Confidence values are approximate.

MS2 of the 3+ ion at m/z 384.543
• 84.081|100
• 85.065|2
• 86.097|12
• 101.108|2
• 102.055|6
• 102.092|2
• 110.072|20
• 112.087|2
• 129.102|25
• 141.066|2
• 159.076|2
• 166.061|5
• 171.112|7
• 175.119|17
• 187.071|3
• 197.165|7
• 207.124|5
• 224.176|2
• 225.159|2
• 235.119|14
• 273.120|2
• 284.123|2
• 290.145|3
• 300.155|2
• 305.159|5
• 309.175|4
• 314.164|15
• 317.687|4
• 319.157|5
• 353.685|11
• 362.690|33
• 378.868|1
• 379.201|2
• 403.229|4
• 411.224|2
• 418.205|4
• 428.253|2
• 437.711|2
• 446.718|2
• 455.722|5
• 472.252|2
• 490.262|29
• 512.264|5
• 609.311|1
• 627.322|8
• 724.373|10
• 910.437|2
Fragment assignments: 84.081: immonium K-NH3 | 86.097: immonium L/I | 101.108: a1 | 102.055: immonium E | 110.072: immonium H | 112.087: immonium R-NH3 | 159.076: int GE-CO | 171.112: int LG | 175.119: y1 | 187.071: int GE | 207.124: int PH-CO | 224.176: b2-H2O | 225.159: b2-NH3 | 235.119: int PH | 273.120: y2-NH3 | 284.123: int GEP | 290.145: y2 | 300.155: int LGE | 305.159: y5-H2O 2+ | 314.164: y5 2+ | 353.685: y6-H2O 2+ | 362.690: y6 2+ | 378.868: precursor-NH3 3+ | 403.229: y3 | 411.224: b4-NH3 | 418.205: y7-H2O 2+ | 428.253: b4 | 446.718: y8-H2O 2+ | 455.722: y8 2+ | 472.252: y4-H2O | 490.262: y4 | 512.264: y9 2+ | 609.311: y5-H2O | 627.322: y5 | 724.373: y6 | 910.437: y8
Proposed peptide: KLGEPHSIDR
Estimated confidence: 99%
Mods: none; Molecular formula: C49H82N16O16; Calculated mass: 1150.6095 Da; Explained intensity: 85%; Backbone bonds with an ion: 8 of 9; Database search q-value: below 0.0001; Protein: Soluble lytic murein transglycosylase SdpA (sdpA, A0A0H3C7P1); Species: Caulobacter vibrioides; Neutral mass: 1150.607 Da; Order taken from the database: G3-E4

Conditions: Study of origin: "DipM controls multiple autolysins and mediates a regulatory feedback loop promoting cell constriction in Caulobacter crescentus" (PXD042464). Material from Caulobacter vibrioides was analysed. Recorded for this sample: strain: NA1000 derivative; material: cells; extract: anti-FLAG co-immunoprecipitation after formaldehyde crosslinking. Digestion protease: trypsin. Spectra from Q Exactive Plus, fragmentation method HCD.